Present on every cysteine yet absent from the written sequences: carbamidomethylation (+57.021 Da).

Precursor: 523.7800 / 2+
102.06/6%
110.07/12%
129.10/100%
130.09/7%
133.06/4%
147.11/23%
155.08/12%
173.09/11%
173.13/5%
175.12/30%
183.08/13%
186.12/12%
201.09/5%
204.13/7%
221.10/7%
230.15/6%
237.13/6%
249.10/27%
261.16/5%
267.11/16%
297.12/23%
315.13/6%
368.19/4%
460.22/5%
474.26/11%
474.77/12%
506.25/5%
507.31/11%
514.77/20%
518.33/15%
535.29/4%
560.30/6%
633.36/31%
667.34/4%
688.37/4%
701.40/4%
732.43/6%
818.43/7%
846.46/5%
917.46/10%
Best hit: EANVDAATKK - almost certain
PTMs: none | Chemical formula: C43H75N13O17 | Calculated mass: 1045.5404 Da | Precursor error: +4.8 ppm | Backbone bonds with an ion: 5 of 9 | Source protein: Ankyrin-3 (ANK3, Q12955) | Protein positions: 97-106 | Measured neutral mass: 1045.545 Da
Peaks accounted for: y(1) (147.11); y(5) (518.33); y(6) (633.36); y(7) (732.43); y(8) (846.46); b(2) (201.09); b(3) (315.13); y(1)-18 (129.10); y(1)-17 (130.09); b(2)-18 (183.08); b(3)-18 (297.12); a(1) (102.06); a(2) (173.09); parent-18^2+ (514.77)

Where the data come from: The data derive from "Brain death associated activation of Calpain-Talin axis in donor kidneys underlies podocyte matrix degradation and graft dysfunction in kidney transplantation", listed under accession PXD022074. Sample source (organism): Homo sapiens. Experimental condition: run type: fraction series; material: kidney cortex biopsy, pooled; fraction: gel slice 05. The digesting enzyme was trypsin. Note that the instrument was Q Exactive HF.